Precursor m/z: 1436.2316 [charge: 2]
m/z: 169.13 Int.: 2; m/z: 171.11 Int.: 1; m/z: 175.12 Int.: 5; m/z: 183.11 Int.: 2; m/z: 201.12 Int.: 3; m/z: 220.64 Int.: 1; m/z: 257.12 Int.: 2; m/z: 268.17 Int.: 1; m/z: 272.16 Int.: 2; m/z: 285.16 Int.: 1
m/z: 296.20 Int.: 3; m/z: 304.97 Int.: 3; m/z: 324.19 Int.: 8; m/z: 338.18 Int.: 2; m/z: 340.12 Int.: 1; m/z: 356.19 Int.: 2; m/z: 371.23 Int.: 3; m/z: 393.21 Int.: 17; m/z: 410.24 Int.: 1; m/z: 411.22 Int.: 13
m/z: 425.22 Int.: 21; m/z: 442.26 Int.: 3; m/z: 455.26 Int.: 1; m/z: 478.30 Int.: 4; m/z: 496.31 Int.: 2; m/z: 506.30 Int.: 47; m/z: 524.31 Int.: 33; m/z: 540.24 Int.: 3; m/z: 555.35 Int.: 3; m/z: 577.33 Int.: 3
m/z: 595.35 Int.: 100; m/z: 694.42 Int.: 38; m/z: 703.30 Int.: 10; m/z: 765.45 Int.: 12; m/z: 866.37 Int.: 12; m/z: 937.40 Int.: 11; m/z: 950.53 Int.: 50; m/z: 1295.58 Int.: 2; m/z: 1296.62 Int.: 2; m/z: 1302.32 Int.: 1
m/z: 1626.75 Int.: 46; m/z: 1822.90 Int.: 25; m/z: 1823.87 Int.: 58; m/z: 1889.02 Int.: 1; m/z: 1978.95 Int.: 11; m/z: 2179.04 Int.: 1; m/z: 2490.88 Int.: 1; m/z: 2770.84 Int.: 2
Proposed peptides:
- (pyro)-QVISLAVAQGVPVPSFSSALAYYDSYR [99%]
PTMs: cyclisation to pyroglutamate on the N-terminus
Chemical formula: C133H199N31O40
Monoisotopic mass: 2870.4491 Da
Precursor mass error: -0.1 ppm
Bonds covered: 17 of 26
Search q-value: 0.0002
Protein: 6-phosphogluconate dehydrogenase, NADP(+)-dependent, decarboxylating (gndA, P80859)
Residues: 407-433
Organism: Bacillus subtilis
Precursor neutral mass: 2870.449 Da
Order taken from the database: Q1-I3, V11-V13, P14-F16, S17-L20
Fragment matches: 171.11 [int(AV)], 175.12 [y1], 183.11 [a2], 201.12 [int(IS)], 257.12 [int(AQG)], 272.16 [int(SLA)], 285.16 [int(QGV)], 296.20 [a3], 324.19 [b3], 338.18 [y2], 356.19 [int(VAQG)], 371.23 [int(SLAV)], 393.21 [b4-H2O], 411.22 [b4], 425.22 [y3], 496.31 [a5], 506.30 [b5-H2O], 524.31 [b5], 540.24 [y4], 577.33 [b6-H2O], 595.35 [b6], 694.42 [b7], 703.30 [y5], 765.45 [b8], 866.37 [y6], 937.40 [y7], 950.53 [b10], 1295.58 [y11], 1626.75 [y14], 1978.95 [y18]

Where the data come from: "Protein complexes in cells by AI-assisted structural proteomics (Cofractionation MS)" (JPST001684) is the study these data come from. The biological source of the sample is Bacillus subtilis subsp. subtilis str. 168. Sample details: strain: 168. Proteolytic enzyme: trypsin. Mass spectrometer: Q Exactive.